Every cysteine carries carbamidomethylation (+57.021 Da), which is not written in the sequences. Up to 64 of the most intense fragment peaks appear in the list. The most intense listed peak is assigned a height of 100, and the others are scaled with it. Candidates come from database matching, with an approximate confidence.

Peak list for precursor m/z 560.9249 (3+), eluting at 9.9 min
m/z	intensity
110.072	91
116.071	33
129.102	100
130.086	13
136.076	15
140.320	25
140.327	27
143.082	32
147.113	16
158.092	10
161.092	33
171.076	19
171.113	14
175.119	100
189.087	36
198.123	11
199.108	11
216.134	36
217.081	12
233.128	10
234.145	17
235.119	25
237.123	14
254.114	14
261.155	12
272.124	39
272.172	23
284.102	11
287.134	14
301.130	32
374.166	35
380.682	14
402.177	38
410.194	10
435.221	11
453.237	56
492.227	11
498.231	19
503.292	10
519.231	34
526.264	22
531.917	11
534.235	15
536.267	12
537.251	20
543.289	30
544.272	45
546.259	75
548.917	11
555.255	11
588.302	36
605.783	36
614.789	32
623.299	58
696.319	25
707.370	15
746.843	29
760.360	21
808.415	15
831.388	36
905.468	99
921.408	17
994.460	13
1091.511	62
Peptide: STTYHPYAHSTSNSK [confident, 99%]
Mass error: -0.6 ppm
Matched intensity: 55%
Bonds covered: 13 of 14
Protein: Nuclear polyadenylated RNA binding protein (A0A0F7STH9)
Protein's organism: Phaffia rhodozyma
Order not fixed by the main ion series: S12-N13
Peak annotations:
110.072	91	imm(H)
116.071	33	?
129.102	100	y(1)-H2O
130.086	13	y(1)-NH3
136.076	15	imm(Y)
140.320	25	?
140.327	27	?
143.082	32	?
147.113	16	y(1)
158.092	10	?
161.092	33	a(2)
171.076	19	b(2)-H2O
171.113	14	?
175.119	100	?
189.087	36	b(2)
198.123	11	?
199.108	11	?
216.134	36	y(2)-H2O
217.081	12	?
233.128	10	?
234.145	17	y(2)
235.119	25	internal HP
237.123	14	?
254.114	14	?
261.155	12	?
272.124	39	b(3)-H2O
272.172	23	?
284.102	11	?
287.134	14	?
301.130	32	internal YH
374.166	35	?
380.682	14	y(7)^2
402.177	38	internal TYH
410.194	10	?
435.221	11	y(4)
453.237	56	?
492.227	11	?
498.231	19	y(13)^3
503.292	10	?
519.231	34	?
526.264	22	?
531.917	11	y(14)^3
534.235	15	?
536.267	12	y(5)
537.251	20	y(10)-H2O^2
543.289	30	?
544.272	45	?
546.259	75	y(10)^2
548.917	11	?
555.255	11	?
588.302	36	?
605.783	36	y(11)-H2O^2
614.789	32	y(11)^2
623.299	58	y(6)
696.319	25	y(12)^2
707.370	15	?
746.843	29	y(13)^2
760.360	21	y(7)
808.415	15	?
831.388	36	y(8)
905.468	99	?
921.408	17	b(8)
994.460	13	y(9)
1091.511	62	y(10)

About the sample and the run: The sample under study is from Phaffia rhodozyma. Sample details: strain: CBS 6938; material: cells; time: 12 h culture; extract: K-ε-GG ubiquitin remnant peptide enrichment. Proteolytic enzyme: trypsin. Spectra were recorded on Q Exactive HF-X using HCD fragmentation.